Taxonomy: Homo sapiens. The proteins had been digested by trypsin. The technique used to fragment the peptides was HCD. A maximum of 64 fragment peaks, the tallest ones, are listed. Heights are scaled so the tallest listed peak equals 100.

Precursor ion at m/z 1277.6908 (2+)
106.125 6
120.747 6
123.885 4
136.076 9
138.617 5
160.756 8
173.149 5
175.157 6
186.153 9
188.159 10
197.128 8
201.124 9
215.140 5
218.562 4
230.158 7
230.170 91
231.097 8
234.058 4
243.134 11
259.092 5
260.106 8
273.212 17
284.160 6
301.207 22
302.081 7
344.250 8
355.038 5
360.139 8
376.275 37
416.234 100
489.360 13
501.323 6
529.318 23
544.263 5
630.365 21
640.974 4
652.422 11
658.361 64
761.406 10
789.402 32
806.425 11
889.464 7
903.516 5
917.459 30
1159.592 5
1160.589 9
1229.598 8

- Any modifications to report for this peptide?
  Reportable modification: yes; a TMT 6/10/11-plex tag on the N-terminus and a TMT 6/10/11-plex tag on K18.

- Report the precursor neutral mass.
  It is 2553.367 Da, since (m/z − 1.00728) × 2 gives that value.

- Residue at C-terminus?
  Lysine (K).

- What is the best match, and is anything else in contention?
    [TMT6plex]-ADLEMQIESLTEELAYLK[TMT6plex] (99%)

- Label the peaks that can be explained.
  376.275 = y1, 489.360 = y2, 652.422 = y3, 301.207 = b1, 416.234 = b2, 529.318 = b3, 658.361 = b4, 789.402 = b5, 917.459 = b6, 1159.592 = b8, 1229.598 = b9-NH3, 273.212 = a1, 501.323 = a3, 630.365 = a4, 761.406 = a5, 889.464 = a6, 197.128 = internal LT-H2O, 201.124 = internal SL, 215.140 = internal LT, 231.097 = internal TE, 243.134 = internal LE, 259.092 = internal EE, 260.106 = internal MQ, 360.139 = internal TEE, 136.076 = imm Y, 230.170 = intact tag

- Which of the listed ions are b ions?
  b1, b2, b3, b4, b5, b6 and b8.